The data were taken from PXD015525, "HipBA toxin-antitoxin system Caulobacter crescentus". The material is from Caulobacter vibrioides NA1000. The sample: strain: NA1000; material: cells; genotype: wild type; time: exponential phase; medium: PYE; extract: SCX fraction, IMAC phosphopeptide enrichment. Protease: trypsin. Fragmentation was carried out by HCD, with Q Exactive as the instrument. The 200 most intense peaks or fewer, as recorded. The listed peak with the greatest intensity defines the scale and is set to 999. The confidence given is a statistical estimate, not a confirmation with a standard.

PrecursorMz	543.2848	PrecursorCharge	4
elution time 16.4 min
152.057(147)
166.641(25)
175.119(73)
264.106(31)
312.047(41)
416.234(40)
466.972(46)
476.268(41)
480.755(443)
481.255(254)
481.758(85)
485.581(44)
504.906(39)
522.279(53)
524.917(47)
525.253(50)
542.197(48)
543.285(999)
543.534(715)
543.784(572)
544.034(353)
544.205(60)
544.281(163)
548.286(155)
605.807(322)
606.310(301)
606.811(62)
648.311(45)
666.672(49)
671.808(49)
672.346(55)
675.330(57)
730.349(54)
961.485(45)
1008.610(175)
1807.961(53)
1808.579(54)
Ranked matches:
- RPDRVVVGTDDERAQAVMR (60%)
What each peak is: y1 (175.12); y7++ (416.23); y4 (476.27); y8++ (480.76); y8++ M+1 (481.26); y8++ M+2 (481.76); precursor++++ (543.29); precursor++++ M+1 (543.53); precursor++++ M+2 (543.78); precursor++++ M+3 (544.03); b11++ (605.81); b11++ M+1 (606.31); b11++ M+2 (606.81)